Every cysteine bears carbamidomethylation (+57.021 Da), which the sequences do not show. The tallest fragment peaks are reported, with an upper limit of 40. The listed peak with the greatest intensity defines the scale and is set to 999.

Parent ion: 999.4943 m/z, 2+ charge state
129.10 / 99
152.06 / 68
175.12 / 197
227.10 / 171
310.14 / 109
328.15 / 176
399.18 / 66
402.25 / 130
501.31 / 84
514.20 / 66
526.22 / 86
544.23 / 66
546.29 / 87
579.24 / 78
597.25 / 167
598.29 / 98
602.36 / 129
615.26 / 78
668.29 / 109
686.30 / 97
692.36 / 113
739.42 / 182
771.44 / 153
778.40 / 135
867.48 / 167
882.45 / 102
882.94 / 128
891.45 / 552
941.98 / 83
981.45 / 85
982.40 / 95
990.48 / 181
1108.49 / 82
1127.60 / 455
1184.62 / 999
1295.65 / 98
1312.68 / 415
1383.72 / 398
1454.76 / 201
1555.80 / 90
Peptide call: DTPETAAQGPYGAHTVQVR, strong
Theoretical neutral mass: 1996.9603 Da
Intensity explained: 88%
Backbone bonds with an ion: 14 of 18
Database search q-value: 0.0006
Source protein: Putative mitochondrial carnitine O-acetyltransferase (YAT1, P80235)
Protein's organism: Saccharomyces cerevisiae
Observed mass: 1996.974 Da
Fragment ions: 175.12 = y1; 227.10 = int. PE; 310.14 = int. TPE-H2O; 328.15 = int. TPE; 399.18 = int. PETA; 402.25 = y3; 501.31 = y4; 526.22 = b5-H2O; 544.23 = b5; 597.25 = b6-H2O; 598.29 = int. PETAAQ; 602.36 = y5; 615.26 = b6; 668.29 = b7-H2O; 686.30 = b7; 692.36 = y13++; 739.42 = y6; 778.40 = y15++; 867.48 = y8; 882.45 = y17-H2O++; 882.94 = y17-NH3++; 891.45 = y17++; 941.98 = y18++; 990.48 = prec-H2O++; 1127.60 = y10; 1184.62 = y11; 1295.65 = y12-NH3; 1312.68 = y12; 1383.72 = y13; 1454.76 = y14; 1555.80 = y15

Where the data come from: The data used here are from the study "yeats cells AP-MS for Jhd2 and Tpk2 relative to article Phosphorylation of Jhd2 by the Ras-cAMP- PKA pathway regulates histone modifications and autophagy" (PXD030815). The specimen is from Saccharomyces cerevisiae. Sample details: material: affinity-purified protein complexes from cell lysate; medium: YPD rich medium; time: grown to OD600 1.0; extract: anti-FLAG or IgG bead affinity purification, on-bead trypsin digest. Digest: trypsin. The measurements used Q Exactive HF as the mass spectrometer and HCD for fragmentation.